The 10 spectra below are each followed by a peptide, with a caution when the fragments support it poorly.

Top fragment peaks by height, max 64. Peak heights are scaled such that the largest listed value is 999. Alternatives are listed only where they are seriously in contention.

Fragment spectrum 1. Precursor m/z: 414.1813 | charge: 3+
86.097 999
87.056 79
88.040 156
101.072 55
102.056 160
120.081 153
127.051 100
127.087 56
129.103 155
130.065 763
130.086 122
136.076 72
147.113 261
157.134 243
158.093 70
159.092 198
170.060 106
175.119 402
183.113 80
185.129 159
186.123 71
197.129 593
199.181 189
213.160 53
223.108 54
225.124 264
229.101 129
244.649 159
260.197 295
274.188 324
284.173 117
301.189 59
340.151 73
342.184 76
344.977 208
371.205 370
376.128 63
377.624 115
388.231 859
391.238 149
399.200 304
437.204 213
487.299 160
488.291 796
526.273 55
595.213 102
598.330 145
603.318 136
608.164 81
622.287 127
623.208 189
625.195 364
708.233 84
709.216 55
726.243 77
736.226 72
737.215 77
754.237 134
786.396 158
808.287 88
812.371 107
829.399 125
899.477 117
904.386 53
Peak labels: 87.056 -> immonium N, 101.072 -> immonium Q, 102.056 -> immonium E, 158.093 -> y1-NH3, 159.092 -> immonium W, 175.119 -> y1, 274.188 -> y2, 371.205 -> y3-NH3, 388.231 -> y3, 487.299 -> y4, 598.330 -> y5-H2O, 608.164 -> b5-NH3, 625.195 -> b5, 726.243 -> a6, 736.226 -> b6-H2O, 737.215 -> b6-NH3, 754.237 -> b6
Peptide candidates: {"GDWQNEVNVR plus an aluminium ion in place of three protons (+23.958 Da), site not determined": "90%"}

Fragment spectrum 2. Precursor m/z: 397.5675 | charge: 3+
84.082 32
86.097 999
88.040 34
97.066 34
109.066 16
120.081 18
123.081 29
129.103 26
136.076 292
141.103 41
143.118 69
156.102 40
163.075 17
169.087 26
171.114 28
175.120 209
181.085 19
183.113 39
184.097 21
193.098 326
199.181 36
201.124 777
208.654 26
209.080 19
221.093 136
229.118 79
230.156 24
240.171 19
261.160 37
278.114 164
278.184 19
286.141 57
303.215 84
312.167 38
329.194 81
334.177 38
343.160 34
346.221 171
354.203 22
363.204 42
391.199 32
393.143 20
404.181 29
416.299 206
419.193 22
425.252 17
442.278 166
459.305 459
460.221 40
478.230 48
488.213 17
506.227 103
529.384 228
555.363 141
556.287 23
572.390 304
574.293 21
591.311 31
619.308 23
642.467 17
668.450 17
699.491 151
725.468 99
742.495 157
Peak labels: 86.097 -> immonium L/I, 88.040 -> a1, 136.076 -> immonium Y, 143.118 -> int. LG-CO, 171.114 -> int. LG, 175.120 -> y1, 193.098 -> int. GY-CO, 201.124 -> a2, 221.093 -> int. GY, 229.118 -> b2, 230.156 -> y3++, 278.114 -> int. GYG, 278.184 -> y4-NH3++, 286.141 -> b3, 329.194 -> y2-NH3, 334.177 -> int. LGY, 346.221 -> y2, 391.199 -> int. LGYG, 442.278 -> y3-NH3, 459.305 -> y3, 478.230 -> a5, 488.213 -> b5-H2O, 506.227 -> b5, 555.363 -> y4-NH3, 572.390 -> y4, 619.308 -> b6, 668.450 -> y5-NH3, 725.468 -> y6-NH3, 742.495 -> y6
Peptide candidates: {"DLGYGLLLK(carb)R": "90%"}
Modified residues: carbamylation on K9
Chemical formula: C54H91N15O15
Share of listed intensity explained: 77%

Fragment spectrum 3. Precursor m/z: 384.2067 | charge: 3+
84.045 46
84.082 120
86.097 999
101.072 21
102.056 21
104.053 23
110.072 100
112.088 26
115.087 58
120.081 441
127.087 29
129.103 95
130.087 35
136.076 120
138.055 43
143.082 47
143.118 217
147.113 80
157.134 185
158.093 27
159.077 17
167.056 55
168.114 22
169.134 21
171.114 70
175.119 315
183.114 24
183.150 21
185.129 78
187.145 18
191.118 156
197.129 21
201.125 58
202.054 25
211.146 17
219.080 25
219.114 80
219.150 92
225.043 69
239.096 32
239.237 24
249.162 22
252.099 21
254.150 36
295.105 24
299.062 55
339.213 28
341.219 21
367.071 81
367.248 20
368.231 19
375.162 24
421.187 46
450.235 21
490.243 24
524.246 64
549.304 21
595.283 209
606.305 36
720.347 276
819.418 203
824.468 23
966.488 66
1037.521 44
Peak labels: 86.097 -> immonium L/I, 104.053 -> immonium M, 112.088 -> immonium R-NH3, 120.081 -> immonium F, 157.134 -> a2, 158.093 -> y1-NH3, 175.119 -> y1, 185.129 -> b2, 191.118 -> int. AF-CO, 219.114 -> int. AF, 421.187 -> y3, 606.305 -> y4, 720.347 -> y5, 819.418 -> y6, 966.488 -> y7, 1037.521 -> y8
Peptide candidates: {"IAFVNK(cam)MDR": "60%", "LAFVNK(cam)MDR": "10%", "another sequence or form": "30%"}
These differ only by I and L, which have the same mass.

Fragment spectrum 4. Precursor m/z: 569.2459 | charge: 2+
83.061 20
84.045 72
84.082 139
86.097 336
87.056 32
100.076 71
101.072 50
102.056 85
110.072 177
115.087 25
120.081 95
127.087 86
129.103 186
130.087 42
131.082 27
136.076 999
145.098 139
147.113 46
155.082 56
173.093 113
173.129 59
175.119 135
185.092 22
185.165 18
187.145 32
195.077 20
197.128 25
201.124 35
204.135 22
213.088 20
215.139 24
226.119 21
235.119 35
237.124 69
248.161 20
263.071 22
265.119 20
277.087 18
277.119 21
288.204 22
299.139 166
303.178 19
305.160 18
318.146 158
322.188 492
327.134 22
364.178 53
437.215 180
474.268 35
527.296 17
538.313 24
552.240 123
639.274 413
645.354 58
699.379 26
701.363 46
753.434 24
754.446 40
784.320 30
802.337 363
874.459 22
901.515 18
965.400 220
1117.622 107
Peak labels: 120.081 -> immonium F, 136.076 -> immonium Y, 145.098 -> a2, 155.082 -> b2-H2O, 173.093 -> b2, 175.119 -> y1, 237.124 -> int. TY-CO, 265.119 -> int. TY, 299.139 -> int. YY-CO, 305.160 -> y2-NH3, 318.146 -> b3-H2O, 322.188 -> y2, 327.134 -> int. YY, 437.215 -> y3, 552.240 -> y4, 639.274 -> y5, 784.320 -> y6-H2O, 802.337 -> y6, 965.400 -> y7
Peptide candidates: {"ATYYSN(deam)DFR": "99%"}
Modified residues: deamidation on N6
Chemical formula: C51H68N12O18
Share of listed intensity explained: 62%

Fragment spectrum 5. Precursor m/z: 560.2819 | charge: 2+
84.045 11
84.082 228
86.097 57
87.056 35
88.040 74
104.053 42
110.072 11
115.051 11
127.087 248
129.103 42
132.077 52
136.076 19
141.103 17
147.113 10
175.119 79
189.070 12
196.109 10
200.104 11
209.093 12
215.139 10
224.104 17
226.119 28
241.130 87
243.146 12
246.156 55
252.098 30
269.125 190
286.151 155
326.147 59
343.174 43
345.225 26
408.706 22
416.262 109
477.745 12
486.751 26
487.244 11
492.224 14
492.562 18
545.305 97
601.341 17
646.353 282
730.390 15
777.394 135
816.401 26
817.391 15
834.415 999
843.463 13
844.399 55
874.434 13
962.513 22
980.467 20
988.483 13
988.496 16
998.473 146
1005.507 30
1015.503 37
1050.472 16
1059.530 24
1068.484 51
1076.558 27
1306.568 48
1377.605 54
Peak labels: 84.045 -> immonium E-H2O, 87.056 -> a1, 104.053 -> immonium M, 175.119 -> y1, 189.070 -> int. GM, 246.156 -> y2, 269.125 -> b2-NH3, 286.151 -> b2, 326.147 -> b3-NH3, 343.174 -> b3, 345.225 -> y3, 408.706 -> y8-H2O++, 416.262 -> y4, 545.305 -> y5, 646.353 -> y6, 777.394 -> y7, 816.401 -> y8-H2O, 817.391 -> y8-NH3, 834.415 -> y8, 988.483 -> y9-NH3, 1005.507 -> y9
Peptide candidates: {"NK(carb)GMTEAVAR": "90%"}
Modified residues: carbamylation on K2
Chemical formula: C44H78N16O16S
Share of listed intensity explained: 60%

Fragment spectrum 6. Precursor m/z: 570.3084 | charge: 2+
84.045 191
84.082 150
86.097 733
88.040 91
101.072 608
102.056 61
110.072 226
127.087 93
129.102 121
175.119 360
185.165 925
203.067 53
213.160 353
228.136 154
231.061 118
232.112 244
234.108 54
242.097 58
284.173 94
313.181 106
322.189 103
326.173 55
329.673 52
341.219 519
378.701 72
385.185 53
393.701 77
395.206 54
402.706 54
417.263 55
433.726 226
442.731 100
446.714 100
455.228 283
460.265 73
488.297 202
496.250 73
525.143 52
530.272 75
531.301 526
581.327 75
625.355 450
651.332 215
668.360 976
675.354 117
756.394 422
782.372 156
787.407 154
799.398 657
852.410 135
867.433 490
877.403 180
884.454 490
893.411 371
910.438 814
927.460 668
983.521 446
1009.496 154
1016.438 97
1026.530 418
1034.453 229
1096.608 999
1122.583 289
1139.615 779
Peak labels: 84.045 -> immonium Q-NH3, 86.097 -> immonium L/I, 101.072 -> immonium Q, 110.072 -> immonium H, 175.119 -> y1, 185.165 -> a2, 213.160 -> b2, 228.136 -> int. VQ, 326.173 -> y5-NH3++, 341.219 -> b3, 455.228 -> b4-NH3, 460.265 -> y3, 531.301 -> y4, 651.332 -> y5-NH3, 668.360 -> y5, 782.372 -> y6-NH3, 799.398 -> y6, 910.438 -> y7-NH3, 927.460 -> y7, 1009.496 -> y8-NH3, 1026.530 -> y8, 1139.615 -> precursor
Peptide candidates: {"IVQMHANK(carb)R": "90%"}
Modified residues: carbamylation on K8
Chemical formula: C47H82N18O13S
Share of listed intensity explained: 57%

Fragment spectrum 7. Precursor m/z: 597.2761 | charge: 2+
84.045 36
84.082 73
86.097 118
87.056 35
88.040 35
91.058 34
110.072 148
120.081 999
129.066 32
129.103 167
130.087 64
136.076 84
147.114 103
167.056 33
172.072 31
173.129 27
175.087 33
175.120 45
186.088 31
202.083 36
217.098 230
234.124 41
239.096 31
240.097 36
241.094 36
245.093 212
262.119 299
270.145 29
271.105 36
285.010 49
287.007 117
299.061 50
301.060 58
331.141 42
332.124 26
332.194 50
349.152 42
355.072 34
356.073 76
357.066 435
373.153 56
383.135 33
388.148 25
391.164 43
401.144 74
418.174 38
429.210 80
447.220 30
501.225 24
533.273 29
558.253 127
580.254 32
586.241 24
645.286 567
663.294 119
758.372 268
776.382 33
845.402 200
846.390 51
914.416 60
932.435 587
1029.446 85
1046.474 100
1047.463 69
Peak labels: 84.045 -> immonium E-H2O, 84.082 -> immonium K-NH3, 86.097 -> immonium L/I, 87.056 -> immonium N, 120.081 -> immonium F, 129.103 -> y1-H2O, 130.087 -> y1-NH3, 147.114 -> y1, 186.088 -> int. GQ, 202.083 -> int. NS, 234.124 -> a2, 245.093 -> b2-NH3, 262.119 -> b2, 331.141 -> b3-H2O, 332.124 -> b3-NH3, 332.194 -> y3, 349.152 -> b3, 418.174 -> b4-H2O, 429.210 -> y4, 558.253 -> y5, 645.286 -> y6, 758.372 -> y7, 845.402 -> y8, 914.416 -> y9-H2O, 932.435 -> y9, 1046.474 -> y10
Peptide candidates: {"FNSSLSED(-h2o)GQK": "50%", "FNSSLSE(-h2o)DGQK": "35%", "another sequence or form": "15%"}
Positional isomers that this scan does not fully resolve.

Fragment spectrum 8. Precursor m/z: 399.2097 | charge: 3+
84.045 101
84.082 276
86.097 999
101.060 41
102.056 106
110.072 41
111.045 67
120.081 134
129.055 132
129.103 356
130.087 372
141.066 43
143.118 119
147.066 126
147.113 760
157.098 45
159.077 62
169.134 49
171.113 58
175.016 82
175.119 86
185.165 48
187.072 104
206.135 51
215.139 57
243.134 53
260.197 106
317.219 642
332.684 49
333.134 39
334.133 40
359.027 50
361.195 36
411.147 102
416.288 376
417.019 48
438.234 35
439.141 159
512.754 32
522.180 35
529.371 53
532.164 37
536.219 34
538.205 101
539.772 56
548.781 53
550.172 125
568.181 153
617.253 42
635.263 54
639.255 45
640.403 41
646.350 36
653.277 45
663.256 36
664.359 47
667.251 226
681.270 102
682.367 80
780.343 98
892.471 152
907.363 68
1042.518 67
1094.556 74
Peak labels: 84.045 -> immonium E-H2O, 84.082 -> immonium K-NH3, 86.097 -> immonium L/I, 102.056 -> immonium E, 129.103 -> a2, 130.087 -> y1-NH3, 143.118 -> int. GI-CO, 147.113 -> y1, 157.098 -> b2, 159.077 -> int. GE-CO, 171.113 -> int. GI, 187.072 -> int. GE, 260.197 -> y2, 317.219 -> y3, 332.684 -> y6-H2O++, 416.288 -> y4, 529.371 -> y5, 539.772 -> y10-H2O++, 548.781 -> y10++, 639.255 -> a6, 664.359 -> y6-H2O, 667.251 -> b6, 682.367 -> y6, 780.343 -> b7, 892.471 -> y8-H2O
Peptide candidates: {"VGEEVEIVGIK + an aluminium ion in place of three protons (+23.958 Da) (site open)": "90%"}

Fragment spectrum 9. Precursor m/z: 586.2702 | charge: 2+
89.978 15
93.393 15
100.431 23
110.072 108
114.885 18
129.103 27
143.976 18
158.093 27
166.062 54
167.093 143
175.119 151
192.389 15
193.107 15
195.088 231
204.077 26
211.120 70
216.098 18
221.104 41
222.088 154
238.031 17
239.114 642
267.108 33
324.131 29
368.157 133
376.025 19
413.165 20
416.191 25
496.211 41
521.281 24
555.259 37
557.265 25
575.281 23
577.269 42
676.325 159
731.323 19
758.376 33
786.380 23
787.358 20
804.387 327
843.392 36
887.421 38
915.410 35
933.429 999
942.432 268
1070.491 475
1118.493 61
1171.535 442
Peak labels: 110.072 -> immonium H, 158.093 -> y1-NH3, 175.119 -> y1, 211.120 -> a2, 221.104 -> b2-H2O, 239.114 -> b2, 267.108 -> int. HE, 368.157 -> b3, 496.211 -> b4, 557.265 -> y5-H2O, 575.281 -> y5, 577.269 -> precursor-H2O++, 676.325 -> y6, 786.380 -> y7-H2O, 787.358 -> y7-NH3, 804.387 -> y7, 933.429 -> y8, 1070.491 -> y9, 1171.535 -> precursor
Peptide candidates: {"THEQTT(fo)AAER": "85%", "another sequence or form": "15%"}
Modified residues: formylation on T6
Chemical formula: C46H74N16O20
Share of listed intensity explained: 73%

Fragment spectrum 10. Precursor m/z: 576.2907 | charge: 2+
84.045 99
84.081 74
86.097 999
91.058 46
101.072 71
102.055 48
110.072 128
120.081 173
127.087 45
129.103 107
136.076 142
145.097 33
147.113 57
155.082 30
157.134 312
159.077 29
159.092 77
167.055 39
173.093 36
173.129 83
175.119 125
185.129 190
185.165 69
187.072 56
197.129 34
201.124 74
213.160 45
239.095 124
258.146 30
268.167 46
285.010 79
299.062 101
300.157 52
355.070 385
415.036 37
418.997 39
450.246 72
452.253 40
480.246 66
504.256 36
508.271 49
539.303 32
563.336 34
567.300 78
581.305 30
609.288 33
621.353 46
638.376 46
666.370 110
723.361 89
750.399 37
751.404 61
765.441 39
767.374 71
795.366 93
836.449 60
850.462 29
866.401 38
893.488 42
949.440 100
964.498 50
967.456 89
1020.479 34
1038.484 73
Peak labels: 84.045 -> immonium E-H2O, 84.081 -> immonium K-NH3, 86.097 -> immonium L/I, 102.055 -> immonium E, 120.081 -> immonium F, 129.103 -> y1-H2O, 145.097 -> int. AT-CO, 147.113 -> y1, 155.082 -> int. AT-H2O, 157.134 -> a2, 159.077 -> int. EG-CO, 159.092 -> immonium W, 173.093 -> int. AT, 185.129 -> b2, 187.072 -> int. EG, 258.146 -> y2-H2O, 268.167 -> b3-H2O, 480.246 -> y4, 609.288 -> y5, 795.366 -> y6, 866.401 -> y7, 949.440 -> y8-H2O, 967.456 -> y8, 1020.479 -> y9-H2O, 1038.484 -> y9
Peptide candidates: {"LATAWEGFT(fo)K": "90%"}
Modified residues: formylation on T9
Chemical formula: C54H78N12O16
Share of listed intensity explained: 51%

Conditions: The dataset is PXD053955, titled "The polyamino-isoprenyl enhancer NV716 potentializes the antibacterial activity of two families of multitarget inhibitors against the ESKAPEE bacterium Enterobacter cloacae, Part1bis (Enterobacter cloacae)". The biological material was derived from Enterobacter cloacae. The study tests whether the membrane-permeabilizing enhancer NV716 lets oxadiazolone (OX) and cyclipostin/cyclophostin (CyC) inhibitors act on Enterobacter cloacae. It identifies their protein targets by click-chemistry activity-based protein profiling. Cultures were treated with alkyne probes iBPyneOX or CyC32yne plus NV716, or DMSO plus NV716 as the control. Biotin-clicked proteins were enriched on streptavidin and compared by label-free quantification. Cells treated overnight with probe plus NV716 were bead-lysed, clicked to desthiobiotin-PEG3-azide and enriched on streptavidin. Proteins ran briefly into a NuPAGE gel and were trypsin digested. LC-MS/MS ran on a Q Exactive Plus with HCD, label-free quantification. The digestion used trypsin. The data come from Q Exactive Plus. Charge deconvolution was applied to those fragments whose charge was readable.